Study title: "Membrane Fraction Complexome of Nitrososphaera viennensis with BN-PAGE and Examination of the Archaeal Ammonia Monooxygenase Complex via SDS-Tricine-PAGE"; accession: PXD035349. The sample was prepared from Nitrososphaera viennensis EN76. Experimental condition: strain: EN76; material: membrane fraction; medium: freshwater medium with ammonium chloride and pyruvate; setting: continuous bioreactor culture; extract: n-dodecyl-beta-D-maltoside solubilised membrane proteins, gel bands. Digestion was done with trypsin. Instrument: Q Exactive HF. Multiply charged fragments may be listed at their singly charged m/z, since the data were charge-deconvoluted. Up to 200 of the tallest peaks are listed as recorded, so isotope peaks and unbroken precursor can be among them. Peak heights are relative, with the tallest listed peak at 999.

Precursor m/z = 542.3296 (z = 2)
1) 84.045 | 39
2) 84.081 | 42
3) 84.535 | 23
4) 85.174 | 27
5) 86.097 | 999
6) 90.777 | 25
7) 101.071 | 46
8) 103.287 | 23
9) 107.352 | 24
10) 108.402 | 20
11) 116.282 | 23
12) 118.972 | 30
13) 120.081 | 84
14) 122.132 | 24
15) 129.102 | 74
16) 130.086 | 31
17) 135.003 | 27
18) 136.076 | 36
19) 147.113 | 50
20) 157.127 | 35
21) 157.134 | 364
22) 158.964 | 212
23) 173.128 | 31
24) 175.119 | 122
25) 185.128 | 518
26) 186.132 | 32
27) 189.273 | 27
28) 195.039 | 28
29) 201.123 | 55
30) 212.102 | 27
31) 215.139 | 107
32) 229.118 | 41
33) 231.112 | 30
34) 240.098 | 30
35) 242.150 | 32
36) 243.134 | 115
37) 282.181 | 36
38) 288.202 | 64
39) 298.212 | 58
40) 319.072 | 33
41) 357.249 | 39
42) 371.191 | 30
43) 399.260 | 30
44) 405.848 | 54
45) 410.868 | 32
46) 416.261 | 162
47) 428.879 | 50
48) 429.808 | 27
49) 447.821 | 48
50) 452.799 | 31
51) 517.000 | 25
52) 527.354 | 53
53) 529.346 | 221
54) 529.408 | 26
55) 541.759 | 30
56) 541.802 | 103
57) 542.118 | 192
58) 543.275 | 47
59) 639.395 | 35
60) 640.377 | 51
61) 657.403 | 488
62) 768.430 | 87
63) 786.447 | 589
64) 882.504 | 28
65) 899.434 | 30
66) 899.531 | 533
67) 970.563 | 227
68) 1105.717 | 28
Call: LALEQIQLR - 0.99
Modified residues: none | Calculated mass: 1082.6448 Da | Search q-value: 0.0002 | From protein: SNF7-domain-containing protein (NVIE_004810, A0A060HN76)
Interpreted peaks:
175.12	y1
288.20	y2
416.26	y3
529.35	y4
657.40	y5
786.45	y6
899.53	y7
970.56	y8
185.13	b2
298.21	b3
640.38	y5-17
768.43	y6-18
882.50	y7-17
157.13	a2
215.14	LE-28 internal
242.15	QI internal
243.13	LE internal
371.19	LEQ internal
84.05	immonium E-18
86.10	immonium L/I
101.07	immonium Q
186.13	b2 isotope